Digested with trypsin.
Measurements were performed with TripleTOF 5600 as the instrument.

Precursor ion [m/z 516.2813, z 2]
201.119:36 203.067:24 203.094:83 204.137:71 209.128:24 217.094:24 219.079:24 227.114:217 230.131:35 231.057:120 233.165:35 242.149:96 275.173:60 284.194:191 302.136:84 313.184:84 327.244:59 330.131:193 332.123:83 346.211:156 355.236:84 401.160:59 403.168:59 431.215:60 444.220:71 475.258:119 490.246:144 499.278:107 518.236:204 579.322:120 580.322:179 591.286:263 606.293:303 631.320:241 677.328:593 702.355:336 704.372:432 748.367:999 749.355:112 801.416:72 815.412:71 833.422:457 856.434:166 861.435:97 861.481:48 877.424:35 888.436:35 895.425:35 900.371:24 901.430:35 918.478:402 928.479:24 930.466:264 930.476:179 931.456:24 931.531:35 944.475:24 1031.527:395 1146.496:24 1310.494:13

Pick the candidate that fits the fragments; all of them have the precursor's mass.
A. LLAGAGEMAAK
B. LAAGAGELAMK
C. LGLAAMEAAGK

Selected: C, LGLAAMEAAGK. The b and y ion matches total 4 for A, 2 for B and 11 for C.

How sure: very high, 99%
Marked peaks: 204.14 = y(2) | 242.15 = int(GLA) | 275.17 = y(3) | 284.19 = b(3) | 346.21 = y(4) | 355.24 = b(4) | 403.17 = int(AAME) | 475.26 = y(5) | 606.29 = y(6) | 677.33 = y(7) | 748.37 = y(8) | 861.44 = y(9) | 901.43 = y(10)-NH3 | 918.48 = y(10)